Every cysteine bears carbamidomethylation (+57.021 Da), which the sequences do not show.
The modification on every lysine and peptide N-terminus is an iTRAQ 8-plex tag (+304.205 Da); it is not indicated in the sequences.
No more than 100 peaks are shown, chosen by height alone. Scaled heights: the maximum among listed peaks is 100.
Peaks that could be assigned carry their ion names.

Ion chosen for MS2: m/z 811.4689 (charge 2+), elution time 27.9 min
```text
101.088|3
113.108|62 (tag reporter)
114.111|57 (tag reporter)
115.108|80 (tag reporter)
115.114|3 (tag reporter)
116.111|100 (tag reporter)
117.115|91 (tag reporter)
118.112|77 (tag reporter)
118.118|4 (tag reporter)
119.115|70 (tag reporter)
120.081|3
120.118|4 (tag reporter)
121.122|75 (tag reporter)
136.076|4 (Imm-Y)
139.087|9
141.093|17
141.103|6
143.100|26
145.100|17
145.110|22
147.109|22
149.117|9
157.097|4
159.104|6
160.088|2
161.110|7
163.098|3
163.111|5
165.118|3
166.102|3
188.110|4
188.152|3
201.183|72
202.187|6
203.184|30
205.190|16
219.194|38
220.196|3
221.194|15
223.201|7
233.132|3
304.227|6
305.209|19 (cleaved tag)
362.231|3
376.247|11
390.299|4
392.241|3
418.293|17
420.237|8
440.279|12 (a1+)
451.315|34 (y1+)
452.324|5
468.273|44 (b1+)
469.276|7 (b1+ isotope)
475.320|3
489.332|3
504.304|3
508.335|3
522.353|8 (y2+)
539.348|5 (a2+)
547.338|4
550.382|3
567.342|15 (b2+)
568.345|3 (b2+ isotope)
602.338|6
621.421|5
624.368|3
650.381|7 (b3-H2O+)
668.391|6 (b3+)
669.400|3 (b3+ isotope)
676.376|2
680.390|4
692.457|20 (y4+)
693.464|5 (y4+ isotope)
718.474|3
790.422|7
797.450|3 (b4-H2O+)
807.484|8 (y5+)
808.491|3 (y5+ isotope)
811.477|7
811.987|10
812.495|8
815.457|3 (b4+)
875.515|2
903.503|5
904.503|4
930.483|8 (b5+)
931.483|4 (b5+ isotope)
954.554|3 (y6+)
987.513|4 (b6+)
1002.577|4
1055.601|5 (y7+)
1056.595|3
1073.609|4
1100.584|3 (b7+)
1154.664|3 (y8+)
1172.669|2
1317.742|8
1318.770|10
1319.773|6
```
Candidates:
  YVTFN[Deamidated]GLAK: 99%
Mods: deamidation on N5
Formula: C62[13C]14H120N16[15N]2O20
Error: -6.4 ppm
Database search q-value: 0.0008
Protein match: UDP-glucose 4-epimerase (MAE_46480, B0JUM2)
Protein positions: 212-220
Measured neutral mass: 1620.923 Da
Order not shown by the fragments: none

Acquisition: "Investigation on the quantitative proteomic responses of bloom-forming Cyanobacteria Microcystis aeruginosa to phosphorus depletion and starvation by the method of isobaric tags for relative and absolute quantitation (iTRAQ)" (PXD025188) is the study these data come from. Material from Microcystis aeruginosa was analysed. The sample: strain: FACHB-905; material: cells; medium: BG-11 with varied phosphorus; time: 7 days; mixed conditions: phosphorus 5.4 mg/L (2 replicates), 0.054 mg/L (3 replicates), 0 mg/L (3 replicates); fraction: SCX fraction 6. Proteins were proteolysed with trypsin. Fragment spectra were generated by HCD and measured on Q Exactive HF.